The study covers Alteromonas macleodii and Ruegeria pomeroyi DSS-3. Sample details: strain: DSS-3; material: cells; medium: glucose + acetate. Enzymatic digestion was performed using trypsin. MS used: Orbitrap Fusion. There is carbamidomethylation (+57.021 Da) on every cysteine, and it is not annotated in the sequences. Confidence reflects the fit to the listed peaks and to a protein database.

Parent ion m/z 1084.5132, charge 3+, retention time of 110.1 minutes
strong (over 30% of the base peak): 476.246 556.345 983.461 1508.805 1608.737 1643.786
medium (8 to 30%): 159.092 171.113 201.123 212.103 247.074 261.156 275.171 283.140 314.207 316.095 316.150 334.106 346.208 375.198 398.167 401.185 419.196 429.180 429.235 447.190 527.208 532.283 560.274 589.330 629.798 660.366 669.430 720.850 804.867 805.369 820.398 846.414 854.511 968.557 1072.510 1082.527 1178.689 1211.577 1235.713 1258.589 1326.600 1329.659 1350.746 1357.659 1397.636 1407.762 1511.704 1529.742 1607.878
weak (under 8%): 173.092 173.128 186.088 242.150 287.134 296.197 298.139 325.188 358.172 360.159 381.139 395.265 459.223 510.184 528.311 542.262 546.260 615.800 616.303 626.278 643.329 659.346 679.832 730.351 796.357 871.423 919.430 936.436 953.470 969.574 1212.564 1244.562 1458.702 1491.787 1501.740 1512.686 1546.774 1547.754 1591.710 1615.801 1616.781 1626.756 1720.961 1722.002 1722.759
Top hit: LGATTMDRPEWVTANPNADEVYCALTNNK - 90%
Modified residues: only the fixed ones
Molecular formula: C138H215N39O48S2
Matched intensity: 45%
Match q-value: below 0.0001
Protein's organism: Ruegeria pomeroyi
Annotation: 159.09 is immonium W, 171.11 is b2, 242.15 is b3, 261.16 is y2, 283.14 is internal ANP, 287.13 is internal TAN, 325.19 is b4-H2O, 358.17 is y3-NH3, 375.20 is y3, 398.17 is internal PNAD, 459.22 is y4-NH3, 476.25 is y4, 527.21 is internal PNADE, 589.33 is y5, 626.28 is internal PNADEV, 629.80 is b11^2+, 660.37 is y6, 720.85 is b13-H2O^2+, 796.36 is y14-NH3^2+, 804.87 is y14^2+, 805.37 is y14^2+ M+1, 820.40 is y7, 846.41 is b8, 919.43 is b17-NH3^2+, 983.46 is y8, 1072.51 is b10, 1082.53 is y9, 1211.58 is y10, 1258.59 is b11, 1326.60 is y11, 1329.66 is a12, 1357.66 is b12, 1397.64 is y12, 1458.70 is b13, 1501.74 is a14, 1529.74 is b14, 1591.71 is y14-NH3, 1608.74 is y14, 1626.76 is b15-NH3, 1643.79 is b15